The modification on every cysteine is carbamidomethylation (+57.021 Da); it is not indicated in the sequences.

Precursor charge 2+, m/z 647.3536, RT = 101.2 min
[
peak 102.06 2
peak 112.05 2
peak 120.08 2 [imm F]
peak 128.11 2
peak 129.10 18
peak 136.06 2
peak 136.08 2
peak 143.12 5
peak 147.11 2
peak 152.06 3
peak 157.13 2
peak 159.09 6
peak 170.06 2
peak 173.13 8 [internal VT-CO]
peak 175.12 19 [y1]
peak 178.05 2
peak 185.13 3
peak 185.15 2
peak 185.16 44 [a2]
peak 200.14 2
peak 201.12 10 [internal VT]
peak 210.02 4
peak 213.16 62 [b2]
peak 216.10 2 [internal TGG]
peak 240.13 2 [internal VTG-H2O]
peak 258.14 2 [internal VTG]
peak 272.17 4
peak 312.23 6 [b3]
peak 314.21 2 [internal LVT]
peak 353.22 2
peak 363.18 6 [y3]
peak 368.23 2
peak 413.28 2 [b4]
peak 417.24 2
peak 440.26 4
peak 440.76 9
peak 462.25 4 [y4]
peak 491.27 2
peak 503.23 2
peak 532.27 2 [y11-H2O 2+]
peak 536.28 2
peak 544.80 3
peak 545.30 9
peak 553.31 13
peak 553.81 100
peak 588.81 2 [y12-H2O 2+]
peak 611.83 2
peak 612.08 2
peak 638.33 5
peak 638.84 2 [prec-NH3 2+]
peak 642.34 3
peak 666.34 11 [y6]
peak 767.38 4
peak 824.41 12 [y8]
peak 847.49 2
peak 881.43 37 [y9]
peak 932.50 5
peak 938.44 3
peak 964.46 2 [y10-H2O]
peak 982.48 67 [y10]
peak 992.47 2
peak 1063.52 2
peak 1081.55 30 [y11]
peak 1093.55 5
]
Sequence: VLVTGGTGFVGMR [99%]
Formula: C57H96N16O16S | Backbone bonds with an ion: 8 of 12 | Measured neutral mass: 1292.693 Da

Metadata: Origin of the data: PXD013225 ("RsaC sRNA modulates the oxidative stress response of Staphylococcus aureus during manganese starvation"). The sample material stems from Staphylococcus aureus. The protease used was trypsin.